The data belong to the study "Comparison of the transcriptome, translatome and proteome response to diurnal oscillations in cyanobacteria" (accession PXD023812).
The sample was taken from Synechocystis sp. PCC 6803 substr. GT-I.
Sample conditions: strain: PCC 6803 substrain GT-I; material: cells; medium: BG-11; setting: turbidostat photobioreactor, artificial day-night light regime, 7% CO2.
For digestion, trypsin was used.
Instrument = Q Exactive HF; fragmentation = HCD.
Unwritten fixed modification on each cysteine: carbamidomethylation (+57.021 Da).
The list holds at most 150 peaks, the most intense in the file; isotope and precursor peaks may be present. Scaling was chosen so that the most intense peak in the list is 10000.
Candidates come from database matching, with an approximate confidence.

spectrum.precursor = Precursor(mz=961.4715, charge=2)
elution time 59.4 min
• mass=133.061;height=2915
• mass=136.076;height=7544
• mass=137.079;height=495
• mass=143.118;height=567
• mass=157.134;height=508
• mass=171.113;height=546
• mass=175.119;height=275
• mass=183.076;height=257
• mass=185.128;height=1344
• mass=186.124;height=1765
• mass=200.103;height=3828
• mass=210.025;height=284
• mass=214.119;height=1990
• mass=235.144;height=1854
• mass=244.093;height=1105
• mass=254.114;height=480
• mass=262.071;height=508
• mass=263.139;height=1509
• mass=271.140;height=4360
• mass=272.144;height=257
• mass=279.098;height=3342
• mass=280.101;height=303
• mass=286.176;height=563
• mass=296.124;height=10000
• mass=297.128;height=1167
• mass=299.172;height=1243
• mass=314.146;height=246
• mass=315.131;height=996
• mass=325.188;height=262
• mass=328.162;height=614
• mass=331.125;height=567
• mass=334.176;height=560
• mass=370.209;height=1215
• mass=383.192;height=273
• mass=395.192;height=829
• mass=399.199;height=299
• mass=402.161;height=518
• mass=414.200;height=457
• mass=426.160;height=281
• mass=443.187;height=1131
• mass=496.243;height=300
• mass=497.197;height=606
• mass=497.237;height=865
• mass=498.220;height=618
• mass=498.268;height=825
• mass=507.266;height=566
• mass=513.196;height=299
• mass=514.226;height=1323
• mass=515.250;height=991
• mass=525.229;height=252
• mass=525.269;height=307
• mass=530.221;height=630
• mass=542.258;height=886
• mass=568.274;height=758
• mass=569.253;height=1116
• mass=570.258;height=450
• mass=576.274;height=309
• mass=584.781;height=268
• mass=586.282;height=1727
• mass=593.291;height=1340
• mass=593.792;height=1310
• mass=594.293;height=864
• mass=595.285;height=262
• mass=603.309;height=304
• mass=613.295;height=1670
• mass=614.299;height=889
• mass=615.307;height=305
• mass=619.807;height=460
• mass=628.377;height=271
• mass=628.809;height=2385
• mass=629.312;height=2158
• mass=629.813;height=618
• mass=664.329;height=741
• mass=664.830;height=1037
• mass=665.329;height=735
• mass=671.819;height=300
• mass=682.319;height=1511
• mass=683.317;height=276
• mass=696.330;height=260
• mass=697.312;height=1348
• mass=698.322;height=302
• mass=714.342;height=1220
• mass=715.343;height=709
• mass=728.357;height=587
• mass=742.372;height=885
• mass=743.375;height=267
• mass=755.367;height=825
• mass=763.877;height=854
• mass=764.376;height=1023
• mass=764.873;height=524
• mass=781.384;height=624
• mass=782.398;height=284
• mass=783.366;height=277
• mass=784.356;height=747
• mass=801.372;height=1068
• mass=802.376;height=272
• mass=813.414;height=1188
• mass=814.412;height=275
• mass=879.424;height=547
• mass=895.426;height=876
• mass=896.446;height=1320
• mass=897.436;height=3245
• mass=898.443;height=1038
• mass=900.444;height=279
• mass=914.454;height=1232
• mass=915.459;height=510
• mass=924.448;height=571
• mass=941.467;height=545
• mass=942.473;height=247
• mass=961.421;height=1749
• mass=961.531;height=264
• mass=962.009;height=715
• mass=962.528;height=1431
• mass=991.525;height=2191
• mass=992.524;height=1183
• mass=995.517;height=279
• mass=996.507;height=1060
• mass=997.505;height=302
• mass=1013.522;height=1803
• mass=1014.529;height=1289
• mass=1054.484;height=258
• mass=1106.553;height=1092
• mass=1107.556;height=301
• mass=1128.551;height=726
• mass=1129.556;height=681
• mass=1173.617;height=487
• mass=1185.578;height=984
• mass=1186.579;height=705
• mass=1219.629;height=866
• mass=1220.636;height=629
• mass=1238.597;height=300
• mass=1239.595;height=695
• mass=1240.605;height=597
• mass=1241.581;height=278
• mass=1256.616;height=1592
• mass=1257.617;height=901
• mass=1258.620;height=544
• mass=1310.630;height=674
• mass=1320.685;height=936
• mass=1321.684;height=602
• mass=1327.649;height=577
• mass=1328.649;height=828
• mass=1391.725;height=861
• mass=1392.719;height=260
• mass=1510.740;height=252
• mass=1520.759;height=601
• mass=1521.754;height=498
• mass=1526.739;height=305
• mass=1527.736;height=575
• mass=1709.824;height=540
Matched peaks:
* 496.243 = y(4)
* 682.319 = y(5)
* 781.384 = y(6)
* 991.525 = y(8)
* 1106.553 = y(9)
* 1219.629 = y(10)
* 1320.685 = y(11)
* 1391.725 = y(12)
* 1520.759 = y(13)
* 214.119 = b(2)
* 271.140 = b(3)
* 254.114 = b(3)-17
* 186.124 = a(2)
* 286.176 = int(ATI)
* 136.076 = imm. Y
* 137.079 = imm. Y isotope
* 272.144 = b(3) isotope
* 683.317 = y(5) isotope
* 992.524 = y(8) isotope
* 1107.556 = y(9) isotope
* 1220.636 = y(10) isotope
* 1321.684 = y(11) isotope
* 1392.719 = y(12) isotope
* 1521.754 = y(13) isotope
Candidates:
1) NVGMEATIDPIVWDYAK | 99%
Monoisotopic mass: 1920.9292 Da | Precursor mass error: -0.4 ppm | Bonds covered: 11 of 16 | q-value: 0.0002 | Species: Synechocystis sp. | Precursor neutral mass: 1920.928 Da
Likely co-fragmented peptide: QQIESYDQSVQVSNVGTVLQVGDGTAR [z=3] - y(1) 175.119, b(3) 370.209, y(6) 576.274, b(5) 586.282, y(12) 1173.617